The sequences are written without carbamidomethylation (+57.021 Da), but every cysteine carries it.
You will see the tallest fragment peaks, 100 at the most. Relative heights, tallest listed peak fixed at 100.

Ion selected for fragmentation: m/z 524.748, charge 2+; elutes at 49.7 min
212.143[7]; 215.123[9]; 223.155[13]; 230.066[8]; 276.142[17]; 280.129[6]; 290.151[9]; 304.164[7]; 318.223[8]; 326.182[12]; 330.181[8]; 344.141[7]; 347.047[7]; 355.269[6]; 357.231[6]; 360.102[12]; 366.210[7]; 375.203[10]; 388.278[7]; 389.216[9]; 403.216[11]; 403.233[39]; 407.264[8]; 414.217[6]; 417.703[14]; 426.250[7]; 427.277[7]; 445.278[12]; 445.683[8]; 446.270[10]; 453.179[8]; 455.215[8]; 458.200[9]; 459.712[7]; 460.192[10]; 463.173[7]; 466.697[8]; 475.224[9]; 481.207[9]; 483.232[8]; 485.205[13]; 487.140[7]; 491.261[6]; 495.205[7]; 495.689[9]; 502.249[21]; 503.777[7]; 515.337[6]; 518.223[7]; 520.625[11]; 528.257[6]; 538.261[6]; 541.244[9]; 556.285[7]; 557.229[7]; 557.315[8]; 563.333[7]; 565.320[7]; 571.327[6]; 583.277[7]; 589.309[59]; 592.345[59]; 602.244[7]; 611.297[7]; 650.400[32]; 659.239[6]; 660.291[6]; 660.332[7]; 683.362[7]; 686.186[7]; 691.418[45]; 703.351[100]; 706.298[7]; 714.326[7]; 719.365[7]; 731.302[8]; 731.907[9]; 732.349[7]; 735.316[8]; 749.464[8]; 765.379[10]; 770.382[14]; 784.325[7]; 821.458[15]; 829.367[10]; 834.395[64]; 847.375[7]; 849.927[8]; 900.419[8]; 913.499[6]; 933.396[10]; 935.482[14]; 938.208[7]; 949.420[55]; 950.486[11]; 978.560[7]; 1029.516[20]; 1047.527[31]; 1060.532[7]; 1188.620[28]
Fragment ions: 290.151: y2 | 403.233: y3 | 589.309: y4 | 703.351: y5 | 834.395: y6 | 417.703: y6^2 | 949.420: y7 | 475.224: y7^2 | 460.192: b4 | 466.697: y7-NH3^2 | 414.217: int. NWL
Proposed peptides: {"VDMNWLDR": "almost certain, 99%"}
Chemical formula: C45H69N13O14S; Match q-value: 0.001

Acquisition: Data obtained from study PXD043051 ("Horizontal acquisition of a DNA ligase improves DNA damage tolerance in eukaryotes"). Origin (species): Adineta vaga. Digestion enzyme: trypsin. Note that the instrument was timsTOF Pro.